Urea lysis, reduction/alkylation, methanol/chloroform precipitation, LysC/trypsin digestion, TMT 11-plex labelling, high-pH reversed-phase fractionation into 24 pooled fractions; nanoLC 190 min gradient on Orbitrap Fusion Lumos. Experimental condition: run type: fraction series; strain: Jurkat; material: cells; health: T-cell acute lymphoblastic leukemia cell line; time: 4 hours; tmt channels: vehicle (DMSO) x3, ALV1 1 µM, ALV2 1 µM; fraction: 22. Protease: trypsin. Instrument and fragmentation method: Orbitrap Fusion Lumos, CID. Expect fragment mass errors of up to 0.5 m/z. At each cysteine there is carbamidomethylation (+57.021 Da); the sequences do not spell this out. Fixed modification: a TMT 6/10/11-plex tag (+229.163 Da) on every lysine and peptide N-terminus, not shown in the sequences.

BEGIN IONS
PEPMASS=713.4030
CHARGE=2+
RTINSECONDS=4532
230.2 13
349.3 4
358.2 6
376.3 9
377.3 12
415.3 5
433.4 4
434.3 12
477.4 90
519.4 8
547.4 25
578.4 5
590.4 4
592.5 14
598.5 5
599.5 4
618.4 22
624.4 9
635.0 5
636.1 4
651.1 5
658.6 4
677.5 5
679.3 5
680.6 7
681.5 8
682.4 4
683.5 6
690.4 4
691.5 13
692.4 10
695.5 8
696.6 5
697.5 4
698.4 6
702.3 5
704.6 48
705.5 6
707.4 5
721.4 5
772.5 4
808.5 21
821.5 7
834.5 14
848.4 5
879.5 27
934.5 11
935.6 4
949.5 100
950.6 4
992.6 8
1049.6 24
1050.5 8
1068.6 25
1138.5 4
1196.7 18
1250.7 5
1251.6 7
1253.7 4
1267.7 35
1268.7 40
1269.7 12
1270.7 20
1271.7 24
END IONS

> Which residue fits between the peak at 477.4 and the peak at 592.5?
The match is aspartate (D): gap 115.1, residue mass 115.0.

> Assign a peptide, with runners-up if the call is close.
FGLASEDTK
Conf.: high

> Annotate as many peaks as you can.
349.3,a1
358.2,y1-H2O
376.3,y1
377.3,b1
434.3,b2
477.4,y2
519.4,a3
547.4,b3
590.4,a4
592.5,y3
618.4,b4
677.5,a5
704.6,parent-H2O++
705.5,b5
721.4,y4
808.5,y5
834.5,b6
879.5,y6
949.5,b7
950.6,b7 13C
992.6,y7
1049.6,y8

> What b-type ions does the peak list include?
b1, b2, b3, b4, b5, b6 and b7.